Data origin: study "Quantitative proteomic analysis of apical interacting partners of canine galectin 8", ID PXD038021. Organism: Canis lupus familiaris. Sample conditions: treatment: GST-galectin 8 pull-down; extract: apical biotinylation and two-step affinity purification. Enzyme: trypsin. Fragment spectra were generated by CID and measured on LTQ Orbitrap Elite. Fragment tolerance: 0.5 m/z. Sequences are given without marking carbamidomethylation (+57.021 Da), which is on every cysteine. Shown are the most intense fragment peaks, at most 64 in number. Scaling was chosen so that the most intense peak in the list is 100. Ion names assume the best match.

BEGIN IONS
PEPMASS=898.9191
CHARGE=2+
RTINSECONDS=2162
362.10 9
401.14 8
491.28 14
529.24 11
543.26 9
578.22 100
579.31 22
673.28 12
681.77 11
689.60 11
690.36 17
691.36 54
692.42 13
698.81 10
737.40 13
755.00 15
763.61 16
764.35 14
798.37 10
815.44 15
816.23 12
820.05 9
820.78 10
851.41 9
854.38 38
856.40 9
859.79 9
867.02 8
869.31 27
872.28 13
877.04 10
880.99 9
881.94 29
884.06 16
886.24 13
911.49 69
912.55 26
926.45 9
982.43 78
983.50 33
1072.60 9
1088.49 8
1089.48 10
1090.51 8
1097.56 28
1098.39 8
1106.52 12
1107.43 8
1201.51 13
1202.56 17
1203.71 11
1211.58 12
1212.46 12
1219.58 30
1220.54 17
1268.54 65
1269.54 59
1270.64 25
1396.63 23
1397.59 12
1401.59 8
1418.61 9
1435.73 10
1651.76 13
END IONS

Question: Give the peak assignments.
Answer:
y3+	362.10
y4+	491.28
y5+	578.22
y6+	691.36
y7+	854.38
y8+	911.49
y9+	982.43
y10+	1097.56
y11+	1211.58
y12+	1268.54
y13+	1396.63
y13++	698.81
y14++	763.61
y15++	820.05
b4+	401.14
b5+	529.24
b8+	815.44
b9+	886.24
b11+	1106.52
b12+	1219.58
b14+	1435.73
y6-H2O+	673.28
b8-NH3+	798.37
b9-NH3+	869.31
b10-NH3+	926.45
b11-H2O+	1088.49
b11-NH3+	1089.48
b12-H2O+	1201.51
b12-NH3+	1202.56
b14-NH3+	1418.61
y5+ M+1	579.31
y6+ M+1	692.42
y8+ M+1	912.55
y9+ M+1	983.50
b11-NH3+ M+1	1090.51
y10+ M+1	1098.39
b11+ M+1	1107.43
b12-NH3+ M+1	1203.71
b12+ M+1	1220.54
y12+ M+1	1269.54
y13+ M+1	1397.59

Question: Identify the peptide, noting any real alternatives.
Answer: TGIEQGNDAGYLSESQK
Probability: 99%

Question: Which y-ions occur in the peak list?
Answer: y3, y4, y5, y6, y7, y8, y9, y10, y11, y12, y13, y14 and y15.

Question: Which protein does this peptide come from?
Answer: Trifunctional enzyme subunit alpha, mitochondrial (HADHA, A0A8C0RD03), residues 310 to 326.

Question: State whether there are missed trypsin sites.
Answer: Missed sites: 0.

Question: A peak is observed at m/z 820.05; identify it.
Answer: m/z 820.05 = y15++; the last 15 residues (IEQGNDAGYLSESQK), charge 2+.